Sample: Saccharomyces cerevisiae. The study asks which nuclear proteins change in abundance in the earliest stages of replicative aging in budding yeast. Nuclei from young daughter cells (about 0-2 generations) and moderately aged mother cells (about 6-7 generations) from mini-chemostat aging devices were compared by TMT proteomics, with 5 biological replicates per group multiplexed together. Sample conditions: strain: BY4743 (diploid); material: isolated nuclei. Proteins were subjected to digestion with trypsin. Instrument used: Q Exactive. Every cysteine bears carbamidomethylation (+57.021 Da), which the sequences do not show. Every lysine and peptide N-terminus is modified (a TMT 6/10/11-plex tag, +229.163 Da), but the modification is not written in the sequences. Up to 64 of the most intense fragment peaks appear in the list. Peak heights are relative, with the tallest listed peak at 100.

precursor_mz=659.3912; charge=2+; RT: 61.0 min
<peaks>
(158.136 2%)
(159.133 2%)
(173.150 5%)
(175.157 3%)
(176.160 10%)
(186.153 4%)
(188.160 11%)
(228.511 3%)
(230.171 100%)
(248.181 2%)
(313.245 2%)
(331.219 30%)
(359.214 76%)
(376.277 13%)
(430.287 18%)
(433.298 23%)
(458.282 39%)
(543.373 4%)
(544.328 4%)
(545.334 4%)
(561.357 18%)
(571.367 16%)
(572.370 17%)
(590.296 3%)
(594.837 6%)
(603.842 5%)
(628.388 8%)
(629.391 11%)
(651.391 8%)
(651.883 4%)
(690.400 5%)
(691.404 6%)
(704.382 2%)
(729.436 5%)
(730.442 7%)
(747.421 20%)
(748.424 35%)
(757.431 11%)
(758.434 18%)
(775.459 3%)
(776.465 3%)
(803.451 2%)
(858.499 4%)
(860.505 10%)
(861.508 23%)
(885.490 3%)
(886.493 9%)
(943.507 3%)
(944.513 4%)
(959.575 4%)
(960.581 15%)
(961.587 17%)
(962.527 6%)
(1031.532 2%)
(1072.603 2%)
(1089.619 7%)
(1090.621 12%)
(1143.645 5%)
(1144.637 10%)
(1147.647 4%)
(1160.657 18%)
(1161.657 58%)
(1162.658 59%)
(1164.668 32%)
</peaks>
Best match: EVLGEQGK [firm]
Mods: only the fixed ones | Chemical formula: C52[13C]8H102N12[15N]2O18 | Theoretical neutral mass: 1316.7706 Da | Mass error: -2.1 ppm | Cleavages seen: 7 of 7 | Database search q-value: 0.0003 | From protein: Pyruvate kinase 1 (CDC19, P00549) | Observed mass: 1316.768 Da
Fragment matches: 230.171 -> intact tag, 331.219 -> a1, 359.214 -> b1, 376.277 -> y1, 430.287 -> a2, 433.298 -> y2, 458.282 -> b2, 543.373 -> a3, 544.328 -> y3-NH3, 561.357 -> y3, 571.367 -> b3, 628.388 -> b4, 690.400 -> y4, 729.436 -> a5, 747.421 -> y5, 757.431 -> b5, 860.505 -> y6, 885.490 -> b6, 959.575 -> y7